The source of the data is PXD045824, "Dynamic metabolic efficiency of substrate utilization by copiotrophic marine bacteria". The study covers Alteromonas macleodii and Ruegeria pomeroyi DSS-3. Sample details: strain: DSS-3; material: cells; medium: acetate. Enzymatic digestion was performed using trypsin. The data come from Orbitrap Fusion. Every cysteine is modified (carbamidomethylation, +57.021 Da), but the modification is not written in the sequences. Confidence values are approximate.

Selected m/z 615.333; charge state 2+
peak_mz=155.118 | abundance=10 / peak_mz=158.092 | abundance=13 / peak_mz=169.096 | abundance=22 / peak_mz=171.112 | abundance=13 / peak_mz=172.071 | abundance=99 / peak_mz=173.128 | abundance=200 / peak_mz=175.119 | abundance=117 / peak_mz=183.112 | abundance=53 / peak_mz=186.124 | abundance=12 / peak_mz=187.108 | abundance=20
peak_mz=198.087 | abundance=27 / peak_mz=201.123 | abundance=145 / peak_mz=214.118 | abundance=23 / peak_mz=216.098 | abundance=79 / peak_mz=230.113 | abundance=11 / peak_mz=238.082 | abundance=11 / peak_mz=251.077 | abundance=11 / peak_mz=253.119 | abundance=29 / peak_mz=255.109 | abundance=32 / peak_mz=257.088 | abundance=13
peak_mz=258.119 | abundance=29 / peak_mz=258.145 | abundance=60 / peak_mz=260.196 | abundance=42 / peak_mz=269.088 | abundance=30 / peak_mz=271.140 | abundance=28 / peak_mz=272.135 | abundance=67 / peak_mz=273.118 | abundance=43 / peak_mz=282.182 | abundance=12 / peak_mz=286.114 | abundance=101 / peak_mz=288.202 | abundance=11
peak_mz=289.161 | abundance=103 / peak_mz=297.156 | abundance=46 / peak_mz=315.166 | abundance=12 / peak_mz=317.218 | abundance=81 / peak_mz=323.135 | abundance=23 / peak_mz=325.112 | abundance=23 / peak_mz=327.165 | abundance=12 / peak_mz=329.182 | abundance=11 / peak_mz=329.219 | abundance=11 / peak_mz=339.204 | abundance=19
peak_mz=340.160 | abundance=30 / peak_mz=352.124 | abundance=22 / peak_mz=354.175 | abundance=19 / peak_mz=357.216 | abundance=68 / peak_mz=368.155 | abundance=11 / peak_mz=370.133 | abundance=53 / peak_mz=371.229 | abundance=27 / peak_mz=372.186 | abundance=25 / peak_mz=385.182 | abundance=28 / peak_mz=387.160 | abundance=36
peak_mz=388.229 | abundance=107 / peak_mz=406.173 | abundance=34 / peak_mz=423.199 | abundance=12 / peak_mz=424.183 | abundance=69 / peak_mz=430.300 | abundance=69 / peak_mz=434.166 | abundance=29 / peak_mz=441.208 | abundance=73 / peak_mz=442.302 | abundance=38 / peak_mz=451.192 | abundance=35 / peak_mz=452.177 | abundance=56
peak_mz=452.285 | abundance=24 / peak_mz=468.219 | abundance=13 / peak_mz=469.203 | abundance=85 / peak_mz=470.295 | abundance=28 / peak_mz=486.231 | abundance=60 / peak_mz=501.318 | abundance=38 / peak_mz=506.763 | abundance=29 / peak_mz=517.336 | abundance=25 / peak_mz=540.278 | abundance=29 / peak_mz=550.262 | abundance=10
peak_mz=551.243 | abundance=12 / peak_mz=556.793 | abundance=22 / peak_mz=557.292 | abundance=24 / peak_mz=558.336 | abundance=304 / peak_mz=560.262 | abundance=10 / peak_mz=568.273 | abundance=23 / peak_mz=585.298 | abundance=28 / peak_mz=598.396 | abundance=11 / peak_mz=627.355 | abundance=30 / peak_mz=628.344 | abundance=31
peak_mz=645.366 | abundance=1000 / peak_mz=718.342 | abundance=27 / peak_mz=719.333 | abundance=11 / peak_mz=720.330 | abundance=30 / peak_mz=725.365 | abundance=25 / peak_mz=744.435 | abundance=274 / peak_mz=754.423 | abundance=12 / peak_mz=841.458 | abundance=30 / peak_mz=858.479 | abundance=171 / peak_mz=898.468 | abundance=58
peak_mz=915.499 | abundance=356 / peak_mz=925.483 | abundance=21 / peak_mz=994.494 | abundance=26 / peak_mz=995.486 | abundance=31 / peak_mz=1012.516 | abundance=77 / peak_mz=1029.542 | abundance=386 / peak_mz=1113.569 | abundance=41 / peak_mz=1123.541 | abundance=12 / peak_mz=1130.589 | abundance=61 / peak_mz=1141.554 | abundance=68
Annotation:
- 175.119: y1+ +R
- 289.161: y2+ +N
- 388.229: y3+ +V
- 501.318: y4+ +L
- 558.336: y5+ +G
- 645.366: y6+ +S
- 744.435: y7+ +V
- 858.479: y8+ +N
- 915.499: y9+ +G
- 1029.542: y10+ +N
- 1130.589: y11+ +T
- 201.123: b2+ +VT
- 315.166: b3+ +N
- 372.186: b4+ +G
- 486.231: b5+ +N
- 585.298: b6+ +V
- 158.092: y1-NH3+
- 272.135: y2-NH3+
- 627.355: y6-H2O+
- 628.344: y6-NH3+
- 841.458: y8-NH3+
- 898.468: y9-NH3+
- 1012.516: y10-NH3+
- 506.763: y10-NH3++
- 1113.569: y11-NH3+
- 556.793: y11-H2O++
- 183.112: b2-H2O+
- 297.156: b3-H2O+
- 354.175: b4-H2O+
- 468.219: b5-H2O+
- 469.203: b5-NH3+
- 568.273: b6-NH3+
- 173.128: a2+
- 169.096: int. VS-H2O
- 171.112: int. GL
- 172.071: int. NG
- 186.124: int. NV-CO
- 187.108: int. VS
- 198.087: int. TN-H2O
- 214.118: int. NV
- 216.098: int. TN
- 255.109: int. TNG-H2O
- 258.145: int. SGL
- 271.140: int. GNV
- 273.118: int. TNG
- 286.114: int. NGN
- 357.216: int. VSGL
- 385.182: int. NGNV
- 387.160: int. TNGN
- 557.292: y11-H2O++ 13C
Putative IDs:
1. VTNGNVSGLVNR	very high
Formula: C50H88N18O18
Theoretical neutral mass: 1228.6524 Da
Matched intensity: 78%
Backbone bonds with an ion: 11 of 11
Taxon: Ruegeria pomeroyi
Precursor neutral mass: 1228.651 Da
Residues the ladder does not order: none